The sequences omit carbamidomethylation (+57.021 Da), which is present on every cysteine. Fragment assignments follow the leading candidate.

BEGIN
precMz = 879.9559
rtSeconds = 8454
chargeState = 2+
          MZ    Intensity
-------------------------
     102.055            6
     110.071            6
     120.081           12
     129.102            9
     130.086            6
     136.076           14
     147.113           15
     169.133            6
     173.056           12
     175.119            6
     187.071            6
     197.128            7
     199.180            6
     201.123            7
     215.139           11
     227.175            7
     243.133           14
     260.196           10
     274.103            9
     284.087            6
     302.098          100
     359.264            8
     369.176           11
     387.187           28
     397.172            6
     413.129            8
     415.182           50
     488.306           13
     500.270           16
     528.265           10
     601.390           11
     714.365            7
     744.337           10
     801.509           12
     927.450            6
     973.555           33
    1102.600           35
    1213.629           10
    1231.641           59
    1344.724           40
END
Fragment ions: {"102.055": "E immonium", "129.102": "y1-H2O", "130.086": "y1-NH3", "147.113": "y1", "173.056": "b2", "187.071": "int(GE)", "199.180": "int(II-CO)", "201.123": "int(SI)", "215.139": "int(EI-CO)", "227.175": "int(II)", "243.133": "int(EI)", "260.196": "y2", "274.103": "a3", "284.087": "b3-H2O", "302.098": "b3", "359.264": "y3", "387.187": "a4", "397.172": "b4-H2O", "415.182": "b4", "488.306": "y4", "500.270": "a5", "528.265": "b5", "601.390": "y5", "801.509": "y7", "973.555": "y9", "1102.600": "y10", "1213.629": "y11-H2O", "1231.641": "y11", "1344.724": "y12"}
Suggested sequence: DGEIIEEGDSIIEVIK
Match probability: 99%
Theoretical neutral mass: 1757.8935 Da | Neutral mass: 1757.897 Da

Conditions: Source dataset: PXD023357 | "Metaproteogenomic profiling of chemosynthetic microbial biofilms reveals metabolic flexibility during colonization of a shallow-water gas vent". Metaproteogenomic study of filamentous chemosynthetic microbial biofilms at a shallow-water CO2/H2S gas vent, comparing a young biofilm (grown 4 days on glass slides) with an established filament community on rocks. One sample of each stage was analysed by label-free metaproteomics, with metagenomes used for protein identification. Peptides were generated by digestion with trypsin.